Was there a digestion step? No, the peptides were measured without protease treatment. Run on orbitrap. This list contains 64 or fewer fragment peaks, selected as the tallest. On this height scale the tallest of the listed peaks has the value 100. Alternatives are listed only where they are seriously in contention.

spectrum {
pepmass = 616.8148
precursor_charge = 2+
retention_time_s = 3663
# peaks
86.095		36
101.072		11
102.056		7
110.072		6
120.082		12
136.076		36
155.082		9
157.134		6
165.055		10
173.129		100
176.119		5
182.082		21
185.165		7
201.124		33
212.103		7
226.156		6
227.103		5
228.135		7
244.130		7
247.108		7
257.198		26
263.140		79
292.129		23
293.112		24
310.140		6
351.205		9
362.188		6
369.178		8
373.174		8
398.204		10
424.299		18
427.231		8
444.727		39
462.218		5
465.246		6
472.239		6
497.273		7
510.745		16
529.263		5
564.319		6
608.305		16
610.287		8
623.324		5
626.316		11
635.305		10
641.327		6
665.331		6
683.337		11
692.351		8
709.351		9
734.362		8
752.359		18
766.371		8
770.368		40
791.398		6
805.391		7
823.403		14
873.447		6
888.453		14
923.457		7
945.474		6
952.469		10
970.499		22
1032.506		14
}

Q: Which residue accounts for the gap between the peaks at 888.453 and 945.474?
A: Observed difference: 57.021. Matching residue: glycine (G). Residue mass: 57.021.

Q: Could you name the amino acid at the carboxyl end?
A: Phenylalanine (F).

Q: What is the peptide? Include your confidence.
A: SISGPGVDKEPF (confidence 99%)

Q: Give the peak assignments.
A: 86.10 imm(L/I) | 102.06 imm(E) | 120.08 imm(F) | 155.08 int GP | 173.13 a2 | 201.12 b2 | 212.10 int GPG | 227.10 int EP | 244.13 int DK | 263.14 y2 | 369.18 int PGVD | 373.17 int DKE | 444.73 y8++ | 472.24 int VDKE | 497.27 int PGVDK | 608.31 prec-NH3++ | 626.32 int PGVDKE | 635.31 y5 | 791.40 y7 | 888.45 y8 | 945.47 y9 | 952.47 b10-H2O | 970.50 b10 | 1032.51 y10